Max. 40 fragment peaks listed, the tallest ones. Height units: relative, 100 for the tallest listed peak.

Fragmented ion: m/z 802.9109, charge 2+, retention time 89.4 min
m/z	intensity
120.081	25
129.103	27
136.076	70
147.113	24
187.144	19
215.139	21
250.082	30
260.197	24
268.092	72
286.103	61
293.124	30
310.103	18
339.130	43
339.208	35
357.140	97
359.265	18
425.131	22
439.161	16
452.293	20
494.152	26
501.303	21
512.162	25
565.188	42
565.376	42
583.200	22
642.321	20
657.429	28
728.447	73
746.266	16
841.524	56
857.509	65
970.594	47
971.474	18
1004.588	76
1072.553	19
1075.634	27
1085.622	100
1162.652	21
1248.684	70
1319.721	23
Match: (ac)-ENAYDLEANLAVLK (0.99)
Molecular formula: C71H113N17O25 | Calculated mass: 1603.8094 Da | Error: -1.3 ppm | Cleavages seen: 9 of 13
Peak labels:
120.081	25	unassigned
129.103	27	y1-18
136.076	70	imm Y
147.113	24	y1
187.144	19	unassigned
215.139	21	unassigned
250.082	30	unassigned
260.197	24	y2
268.092	72	b2-18
286.103	61	b2
293.124	30	unassigned
310.103	18	unassigned
339.130	43	b3-18
339.208	35	unassigned
357.140	97	b3
359.265	18	y3
425.131	22	unassigned
439.161	16	unassigned
452.293	20	unassigned
494.152	26	unassigned
501.303	21	unassigned
512.162	25	unassigned
565.188	42	unassigned
565.376	42	unassigned
583.200	22	unassigned
642.321	20	unassigned
657.429	28	y6
728.447	73	unassigned
746.266	16	unassigned
841.524	56	unassigned
857.509	65	y8
970.594	47	y9
971.474	18	unassigned
1004.588	76	unassigned
1072.553	19	unassigned
1075.634	27	unassigned
1085.622	100	y10
1162.652	21	unassigned
1248.684	70	y11
1319.721	23	y12

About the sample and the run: The sample derives from Homo sapiens. Sample conditions: strain: A549; material: cells; treatment: TNF-alpha; extract: FLAG-TNF receptor complex pull-down, in-gel digestion; method: SILAC labelling; fraction: 7. The proteins had been digested by trypsin. Fragmentation by HCD.